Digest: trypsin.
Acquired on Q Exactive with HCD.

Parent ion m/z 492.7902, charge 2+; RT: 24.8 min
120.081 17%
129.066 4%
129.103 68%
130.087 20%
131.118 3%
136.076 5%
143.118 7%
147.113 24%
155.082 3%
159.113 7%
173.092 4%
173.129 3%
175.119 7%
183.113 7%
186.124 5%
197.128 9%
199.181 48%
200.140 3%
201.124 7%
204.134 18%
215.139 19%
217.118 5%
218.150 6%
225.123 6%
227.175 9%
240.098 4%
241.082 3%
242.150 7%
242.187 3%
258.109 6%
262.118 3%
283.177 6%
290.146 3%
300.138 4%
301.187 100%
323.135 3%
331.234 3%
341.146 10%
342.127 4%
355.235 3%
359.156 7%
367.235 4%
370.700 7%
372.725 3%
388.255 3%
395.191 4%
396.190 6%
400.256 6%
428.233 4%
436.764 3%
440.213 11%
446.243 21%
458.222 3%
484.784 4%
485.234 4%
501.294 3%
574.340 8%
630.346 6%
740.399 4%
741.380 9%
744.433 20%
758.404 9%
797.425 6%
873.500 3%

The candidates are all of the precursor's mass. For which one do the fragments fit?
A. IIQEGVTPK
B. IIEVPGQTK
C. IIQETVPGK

Chosen: C (IIQETVPGK). Compare the matched b and y ions: 6 for A, 3 for B and 8 for C.

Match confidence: 99%
Annotated peaks:
mz,ion
301.187,y3
129.103,y1-H2O
199.181,a2
147.113,y1
130.087,y1-NH3
204.134,y2
341.146,QET-H2O internal
227.175,b2
758.404,y7
197.128,VP internal
741.380,y7-NH3
242.150,y5-H2O++
359.156,QET internal
370.700,y7-H2O++
183.113,TV-H2O internal
201.124,TV internal
258.109,QE internal
630.346,y6
283.177,y3-H2O
400.256,y4
186.124,y2-H2O
740.399,y7-H2O
240.098,QE-H2O internal
173.129,TV-CO internal
155.082,PG internal
458.222,QETV internal
355.235,b3